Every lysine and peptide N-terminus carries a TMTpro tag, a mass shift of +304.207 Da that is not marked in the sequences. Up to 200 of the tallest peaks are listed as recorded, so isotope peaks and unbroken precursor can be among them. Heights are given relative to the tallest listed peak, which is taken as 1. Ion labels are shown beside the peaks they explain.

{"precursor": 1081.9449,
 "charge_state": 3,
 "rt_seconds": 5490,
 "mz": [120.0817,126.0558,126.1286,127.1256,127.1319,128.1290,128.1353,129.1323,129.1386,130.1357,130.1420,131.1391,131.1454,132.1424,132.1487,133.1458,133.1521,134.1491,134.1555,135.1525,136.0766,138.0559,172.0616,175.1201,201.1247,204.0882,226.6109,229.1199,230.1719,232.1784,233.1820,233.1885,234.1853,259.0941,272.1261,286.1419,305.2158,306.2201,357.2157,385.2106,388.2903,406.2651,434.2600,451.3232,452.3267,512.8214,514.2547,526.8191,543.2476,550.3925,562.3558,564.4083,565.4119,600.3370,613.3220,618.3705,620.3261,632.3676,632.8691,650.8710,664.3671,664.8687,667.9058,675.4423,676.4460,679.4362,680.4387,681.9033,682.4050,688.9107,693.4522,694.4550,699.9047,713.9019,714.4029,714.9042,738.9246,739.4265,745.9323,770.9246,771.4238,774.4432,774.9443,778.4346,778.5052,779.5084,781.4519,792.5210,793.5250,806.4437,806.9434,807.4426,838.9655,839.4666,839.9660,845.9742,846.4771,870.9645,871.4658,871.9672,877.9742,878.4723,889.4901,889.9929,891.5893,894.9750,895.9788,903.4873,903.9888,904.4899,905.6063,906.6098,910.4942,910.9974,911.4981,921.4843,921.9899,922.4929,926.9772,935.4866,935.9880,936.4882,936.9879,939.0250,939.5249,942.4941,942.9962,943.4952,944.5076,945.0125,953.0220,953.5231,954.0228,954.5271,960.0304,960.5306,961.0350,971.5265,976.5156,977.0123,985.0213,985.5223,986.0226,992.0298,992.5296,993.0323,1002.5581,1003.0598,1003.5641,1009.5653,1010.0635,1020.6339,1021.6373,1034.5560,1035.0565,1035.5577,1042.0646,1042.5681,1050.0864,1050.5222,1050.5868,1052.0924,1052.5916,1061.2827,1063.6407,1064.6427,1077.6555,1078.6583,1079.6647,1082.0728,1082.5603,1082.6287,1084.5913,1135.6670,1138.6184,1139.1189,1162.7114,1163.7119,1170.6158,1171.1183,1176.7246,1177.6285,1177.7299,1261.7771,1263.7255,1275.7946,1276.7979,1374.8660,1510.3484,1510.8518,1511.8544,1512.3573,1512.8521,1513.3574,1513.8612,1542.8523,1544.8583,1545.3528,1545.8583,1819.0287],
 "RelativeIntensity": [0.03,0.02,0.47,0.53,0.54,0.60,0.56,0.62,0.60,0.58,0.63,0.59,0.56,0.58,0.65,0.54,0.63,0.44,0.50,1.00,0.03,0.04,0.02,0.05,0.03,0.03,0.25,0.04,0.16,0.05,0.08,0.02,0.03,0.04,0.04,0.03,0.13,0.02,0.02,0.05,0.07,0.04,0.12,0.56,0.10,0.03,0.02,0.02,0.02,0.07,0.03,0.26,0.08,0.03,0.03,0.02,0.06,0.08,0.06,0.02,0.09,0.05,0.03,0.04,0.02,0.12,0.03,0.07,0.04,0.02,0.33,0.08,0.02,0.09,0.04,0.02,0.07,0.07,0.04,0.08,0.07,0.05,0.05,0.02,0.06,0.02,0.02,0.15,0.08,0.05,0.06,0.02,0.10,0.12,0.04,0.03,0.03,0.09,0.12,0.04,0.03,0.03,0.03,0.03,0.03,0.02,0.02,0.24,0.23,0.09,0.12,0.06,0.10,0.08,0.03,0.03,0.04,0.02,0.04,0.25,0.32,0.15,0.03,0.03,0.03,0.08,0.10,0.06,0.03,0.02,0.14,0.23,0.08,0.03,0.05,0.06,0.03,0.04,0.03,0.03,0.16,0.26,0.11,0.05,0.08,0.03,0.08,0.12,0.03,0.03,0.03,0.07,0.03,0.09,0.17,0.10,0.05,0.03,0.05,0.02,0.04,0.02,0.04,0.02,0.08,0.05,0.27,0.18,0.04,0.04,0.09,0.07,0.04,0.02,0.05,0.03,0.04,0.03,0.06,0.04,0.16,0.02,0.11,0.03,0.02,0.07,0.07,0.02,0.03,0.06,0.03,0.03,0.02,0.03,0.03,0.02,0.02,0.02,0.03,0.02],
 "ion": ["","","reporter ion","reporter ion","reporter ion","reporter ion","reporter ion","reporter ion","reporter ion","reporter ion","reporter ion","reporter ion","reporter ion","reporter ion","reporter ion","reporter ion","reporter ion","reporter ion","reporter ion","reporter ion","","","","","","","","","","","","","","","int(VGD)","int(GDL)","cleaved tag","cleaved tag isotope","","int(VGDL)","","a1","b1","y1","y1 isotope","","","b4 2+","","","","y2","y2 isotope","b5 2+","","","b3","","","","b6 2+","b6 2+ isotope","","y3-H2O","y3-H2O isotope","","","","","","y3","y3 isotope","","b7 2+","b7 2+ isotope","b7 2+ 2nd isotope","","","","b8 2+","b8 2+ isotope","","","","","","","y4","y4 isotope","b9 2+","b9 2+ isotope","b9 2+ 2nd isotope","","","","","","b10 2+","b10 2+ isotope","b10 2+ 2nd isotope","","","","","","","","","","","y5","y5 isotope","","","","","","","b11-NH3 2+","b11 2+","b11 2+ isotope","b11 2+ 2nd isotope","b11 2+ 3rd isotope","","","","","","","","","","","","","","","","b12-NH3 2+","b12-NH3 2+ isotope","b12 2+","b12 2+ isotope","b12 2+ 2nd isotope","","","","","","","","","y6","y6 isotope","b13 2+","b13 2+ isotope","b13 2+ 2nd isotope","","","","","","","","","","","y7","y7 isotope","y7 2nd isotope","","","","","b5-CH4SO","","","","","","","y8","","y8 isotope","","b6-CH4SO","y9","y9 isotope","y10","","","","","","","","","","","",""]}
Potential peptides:
  EGEKM(ox)QVNAEEVVVGDLVEIK (almost certain, 99%)
Formula: C123[13C]21H242N28[15N]6O46S | Theoretical neutral mass: 3242.7890 Da | Backbone bonds with an ion: 19 of 20 | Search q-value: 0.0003 | Order not shown by the fragments: G2-E3

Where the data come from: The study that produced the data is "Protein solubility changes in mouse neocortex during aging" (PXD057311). The sample material stems from Mus musculus. Sample conditions: run type: fraction series; material: neocortex; fraction: basic pH fraction 54. The proteins had been digested by trypsin. These are HCD spectra acquired on Orbitrap Exploris 480.